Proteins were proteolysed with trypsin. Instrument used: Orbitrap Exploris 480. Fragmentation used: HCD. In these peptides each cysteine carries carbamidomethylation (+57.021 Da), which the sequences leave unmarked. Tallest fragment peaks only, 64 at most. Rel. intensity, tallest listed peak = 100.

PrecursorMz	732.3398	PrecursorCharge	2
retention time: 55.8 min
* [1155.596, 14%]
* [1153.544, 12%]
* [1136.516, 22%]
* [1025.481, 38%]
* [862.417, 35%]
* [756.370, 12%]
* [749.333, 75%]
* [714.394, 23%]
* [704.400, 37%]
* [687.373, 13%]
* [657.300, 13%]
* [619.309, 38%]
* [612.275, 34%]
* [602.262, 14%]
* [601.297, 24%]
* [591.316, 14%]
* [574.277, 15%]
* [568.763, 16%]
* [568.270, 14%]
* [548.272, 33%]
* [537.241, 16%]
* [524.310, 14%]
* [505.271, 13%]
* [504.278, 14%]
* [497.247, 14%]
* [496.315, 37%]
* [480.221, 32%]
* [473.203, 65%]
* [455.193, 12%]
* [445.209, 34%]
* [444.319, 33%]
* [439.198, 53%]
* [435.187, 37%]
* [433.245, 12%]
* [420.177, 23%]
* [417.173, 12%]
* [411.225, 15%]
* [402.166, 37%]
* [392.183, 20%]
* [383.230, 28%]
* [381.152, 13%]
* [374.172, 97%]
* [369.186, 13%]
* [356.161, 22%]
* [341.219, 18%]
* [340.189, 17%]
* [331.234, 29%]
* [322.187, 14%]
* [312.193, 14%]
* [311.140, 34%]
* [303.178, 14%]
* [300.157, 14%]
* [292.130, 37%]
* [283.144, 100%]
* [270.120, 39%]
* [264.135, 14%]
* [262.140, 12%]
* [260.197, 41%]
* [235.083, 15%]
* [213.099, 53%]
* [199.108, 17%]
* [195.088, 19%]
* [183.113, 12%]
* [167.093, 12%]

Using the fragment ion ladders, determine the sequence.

With a charge of 2+, the precursor at m/z 732.3398 amounts to 1462.665 Da as a neutral molecule.

Reading the y ions from the C-terminus, with water plus a proton (19.018) as the start:
y2 213.099: +194.081 = a gap consistent with G + H
y3 270.120: +57.021 = G
y4 369.186: +99.066 = V
y5 497.247: +128.061 = Q
y6 612.275: +115.028 = D
y7 749.333: +137.058 = H
y8 862.417: +113.084 = L/I
y9 1025.481: +163.064 = Y
y10 1153.544: +128.063 = Q
Last y ion to whole peptide (MH+): 310.13 = a gap consistent with F + Y

b-ion series, N-terminus onward, starting at 1.007 (a proton):
b2 311.140: +310.133 = a gap consistent with F + Y
b3 439.198: +128.058 = Q
b4 602.262: +163.064 = Y

These steps get as far as <gap 310.133>QYLHDQVG<gap 194.081>, leaving the gaps open. Each L may be isoleucine.

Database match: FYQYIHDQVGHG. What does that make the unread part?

310.133: FY, 310.132 by calculation
194.081: HG, 194.080 by calculation
Peptide mass: 1462.663 Da (calculated).

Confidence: high
Matched peaks: [(195.088, "y2-H2O"), (213.099, "y2"), (270.120, "y3"), (283.144, "a2"), (311.140, "b2"), (369.186, "y4"), (381.152, "int(HDQ)"), (439.198, "b3"), (455.193, "int(YQY)"), (480.221, "y5-NH3"), (497.247, "y5"), (568.270, "y10-H2O^2"), (568.763, "y10-NH3^2"), (602.262, "b4"), (612.275, "y6"), (749.333, "y7"), (862.417, "y8"), (1025.481, "y9"), (1136.516, "y10-NH3"), (1153.544, "y10")]